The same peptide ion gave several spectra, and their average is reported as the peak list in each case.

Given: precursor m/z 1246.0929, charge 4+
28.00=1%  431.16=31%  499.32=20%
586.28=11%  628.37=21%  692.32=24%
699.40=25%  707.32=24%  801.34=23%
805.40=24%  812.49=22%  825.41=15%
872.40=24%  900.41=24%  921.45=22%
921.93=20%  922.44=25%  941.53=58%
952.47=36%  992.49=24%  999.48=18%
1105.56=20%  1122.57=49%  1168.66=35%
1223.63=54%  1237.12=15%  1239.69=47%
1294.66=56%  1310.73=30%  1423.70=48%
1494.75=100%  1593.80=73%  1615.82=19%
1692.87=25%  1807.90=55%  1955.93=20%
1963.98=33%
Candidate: AVQADTGSIGGSASHEFQVLAQSGEDDVVFSDTSDYAANIELAEAIAPK
Probability: 90%
Next best: -
Molecular formula: C214H330N56O81; Theoretical neutral mass: 4980.3425 Da; Matched intensity: 32%; Source protein: Proline--tRNA ligase (proS, P16659); Order taken from the database: A1-T6, G7-Q18, A21-Y36, N39-I40, A45-K49
Peak assignments: {"499.32": "y5", "586.28": "b6", "628.37": "y6", "699.40": "y7", "812.49": "y8", "825.41": "b9-H2O", "872.40": "b18²⁺", "921.93": "b19²⁺", "922.44": "b19²⁺ iso1", "941.53": "y9", "1168.66": "y11", "1239.69": "y12", "1310.73": "y13", "1955.93": "b20"}

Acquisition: Biological source: Escherichia coli. Fragmentation type: HCD.